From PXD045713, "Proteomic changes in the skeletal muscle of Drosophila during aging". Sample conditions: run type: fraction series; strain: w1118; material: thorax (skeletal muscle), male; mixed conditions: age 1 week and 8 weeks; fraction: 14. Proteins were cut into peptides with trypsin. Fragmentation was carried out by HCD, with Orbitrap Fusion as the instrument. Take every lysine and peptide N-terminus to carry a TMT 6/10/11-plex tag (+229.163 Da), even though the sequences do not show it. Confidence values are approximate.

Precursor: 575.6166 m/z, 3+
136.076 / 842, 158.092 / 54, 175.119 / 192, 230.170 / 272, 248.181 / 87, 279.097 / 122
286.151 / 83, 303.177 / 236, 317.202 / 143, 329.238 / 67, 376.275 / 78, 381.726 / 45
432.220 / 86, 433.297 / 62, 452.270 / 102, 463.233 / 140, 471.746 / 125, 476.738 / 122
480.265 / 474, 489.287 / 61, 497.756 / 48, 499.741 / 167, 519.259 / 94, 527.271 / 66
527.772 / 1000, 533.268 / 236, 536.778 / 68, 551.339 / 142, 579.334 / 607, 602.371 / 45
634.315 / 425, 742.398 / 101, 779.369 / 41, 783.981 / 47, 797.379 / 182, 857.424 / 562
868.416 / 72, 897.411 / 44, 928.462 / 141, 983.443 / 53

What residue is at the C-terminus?
Arginine, i.e. R.

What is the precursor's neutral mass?
Neutral mass: 1723.828 Da; formula: (m/z − 1.00728) × 3.

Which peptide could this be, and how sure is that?
SYVYDAYTTEQR
Confidence: 99%
Lower-ranked matches: nothing close

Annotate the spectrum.
136.08 = imm(Y), 158.09 = y1-NH3, 175.12 = y1, 230.17 = tag ion, 279.10 = internal-YD, 286.15 = y2-NH3, 303.18 = y2, 317.20 = b1, 432.22 = y3, 452.27 = a2, 480.27 = b2, 533.27 = y4, 551.34 = a3, 579.33 = b3, 634.32 = y5, 742.40 = b4, 779.37 = y6-H2O, 797.38 = y6, 857.42 = b5, 868.42 = y7, 928.46 = b6, 983.44 = y8

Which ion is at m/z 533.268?
What appears at m/z 533.268 is y4, namely the last 4 residues (TEQR), charge 1+.

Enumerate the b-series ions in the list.
b1, b2, b3, b4, b5 and b6.

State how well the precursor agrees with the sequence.
Theoretical m/z 575.6158; mass error +1.4 ppm.